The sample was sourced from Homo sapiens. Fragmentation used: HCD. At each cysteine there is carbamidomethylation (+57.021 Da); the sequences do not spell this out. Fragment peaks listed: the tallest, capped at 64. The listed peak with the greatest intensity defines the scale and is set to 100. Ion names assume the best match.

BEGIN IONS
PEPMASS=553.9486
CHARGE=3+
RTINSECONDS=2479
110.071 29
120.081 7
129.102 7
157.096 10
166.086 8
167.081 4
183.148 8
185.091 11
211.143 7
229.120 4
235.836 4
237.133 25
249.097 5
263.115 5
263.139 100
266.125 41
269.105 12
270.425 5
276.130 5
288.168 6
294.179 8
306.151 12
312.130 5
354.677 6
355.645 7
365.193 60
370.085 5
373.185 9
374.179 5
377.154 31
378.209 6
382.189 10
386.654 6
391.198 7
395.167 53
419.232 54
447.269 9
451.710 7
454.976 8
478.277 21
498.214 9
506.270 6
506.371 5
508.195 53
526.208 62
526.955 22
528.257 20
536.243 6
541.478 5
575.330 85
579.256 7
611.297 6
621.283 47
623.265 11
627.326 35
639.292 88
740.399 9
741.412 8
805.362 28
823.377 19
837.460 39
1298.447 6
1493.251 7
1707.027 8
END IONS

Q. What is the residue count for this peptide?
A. It has 14 residues.

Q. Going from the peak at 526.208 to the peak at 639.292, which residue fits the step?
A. A residue mass of 113.084, that of leucine or isoleucine (L/I), matches the observed gap of 113.084.

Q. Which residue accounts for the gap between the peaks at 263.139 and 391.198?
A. A gap of 128.059 fits glutamine (Q), residue mass 128.059.

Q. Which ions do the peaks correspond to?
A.
- y1, 166.086
- y2, 263.139
- y3, 391.198
- y4, 528.257
- y5, 627.326
- y7, 837.460
- y7^2, 419.232
- b3, 395.167
- b4, 526.208
- b5, 639.292
- b7, 823.377
- y3-18, 373.185
- b3-18, 377.154
- b4-18, 508.195
- b5-18, 621.283
- b7-18, 805.362
- b8-18^2, 451.710
- a4, 498.214
- a5, 611.297
- internal PS-28, 157.096
- internal PS-18, 167.081
- internal IP-28, 183.148
- internal PS, 185.091
- internal IP, 211.143
- internal VH, 237.133
- internal QH, 266.125
- internal HM, 269.105
- internal VHQ, 365.193
- internal HMI, 382.189
- internal PIVH, 447.269
- internal IVHQ, 478.277
- internal PIVHQ, 575.330
- immonium H, 110.071
- immonium F, 120.081

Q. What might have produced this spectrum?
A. EQHMIPSPIVHQPF
ID confidence: 0.99

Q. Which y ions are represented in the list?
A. y1, y2, y3, y4, y5 and y7.

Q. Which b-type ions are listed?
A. b3, b4, b5 and b7.

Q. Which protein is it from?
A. Nuclear factor of activated T-cells, cytoplasmic 3 (NFATC3, Q12968), residues 777 to 790.